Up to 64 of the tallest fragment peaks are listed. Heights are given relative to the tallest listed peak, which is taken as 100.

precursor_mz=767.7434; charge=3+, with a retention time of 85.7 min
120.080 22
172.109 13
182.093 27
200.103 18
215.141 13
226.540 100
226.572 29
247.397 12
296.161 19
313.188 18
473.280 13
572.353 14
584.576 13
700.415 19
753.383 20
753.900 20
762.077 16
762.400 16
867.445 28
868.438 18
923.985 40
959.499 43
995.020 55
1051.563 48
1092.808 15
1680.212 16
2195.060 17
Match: QAIAALIDRDFIC(+57.02)NQVLQGR, probability 0.90
Modified residues: carbamidomethylation on C13
Chemical formula: C99H165N31O30S
Monoisotopic mass: 2300.2059 Da
Precursor error: +1.1 ppm
Bond coverage: 9 of 19
Taxon: Fervidobacterium changbaicum
Observed mass: 2300.208 Da
Order not fixed by the main ion series: Q1-A2, I7-D8, R9-N14, L17-R20
Fragment annotation: imm. F 120.080; a2 172.109; b2-H2O 182.093; b2 200.103; b3-NH3 296.161; b3 313.188; y4 473.280; y5 572.353; y6 700.415; y12++ 753.383; precursor-NH3+++ 762.077; y14++ 867.445; y15++ 923.985; y16++ 959.499; y17++ 995.020; y18++ 1051.563

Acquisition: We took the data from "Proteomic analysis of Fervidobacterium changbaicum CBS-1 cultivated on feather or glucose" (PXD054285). Source species: Fervidobacterium changbaicum. Conditions of this sample: strain: CBS-1; genome: CP026721. Protease: trypsin. Spectra from Orbitrap Exploris 480.